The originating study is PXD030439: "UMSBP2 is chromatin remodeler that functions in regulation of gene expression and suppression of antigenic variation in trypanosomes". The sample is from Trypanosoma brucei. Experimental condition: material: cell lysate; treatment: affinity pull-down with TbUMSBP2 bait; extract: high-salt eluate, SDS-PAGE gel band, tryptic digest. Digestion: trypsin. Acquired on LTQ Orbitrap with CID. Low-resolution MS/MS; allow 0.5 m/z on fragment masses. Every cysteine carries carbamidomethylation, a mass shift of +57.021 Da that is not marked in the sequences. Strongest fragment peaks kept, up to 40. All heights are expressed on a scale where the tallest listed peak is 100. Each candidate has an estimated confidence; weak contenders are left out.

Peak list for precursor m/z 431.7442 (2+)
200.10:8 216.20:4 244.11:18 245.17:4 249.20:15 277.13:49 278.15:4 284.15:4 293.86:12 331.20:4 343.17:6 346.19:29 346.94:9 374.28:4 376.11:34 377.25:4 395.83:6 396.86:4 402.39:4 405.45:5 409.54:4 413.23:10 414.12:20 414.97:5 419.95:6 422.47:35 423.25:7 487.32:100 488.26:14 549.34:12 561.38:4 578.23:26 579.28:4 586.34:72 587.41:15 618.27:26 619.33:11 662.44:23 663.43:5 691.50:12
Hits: {"IYVPQSR": "65%", "something unlisted": "35%"}
Precursor neutral mass: 861.474 Da
Fragment matches: y4 (487.32) | y5 (586.34) | y5 2+ (293.86) | b2 (277.13) | b3 (376.11) | a2 (249.20) | y2-H2O or y4 2+ (244.11) | p-H2O 2+ (422.47) | b3 13C (377.25) | y4 13C (488.26) | y5 13C (587.41)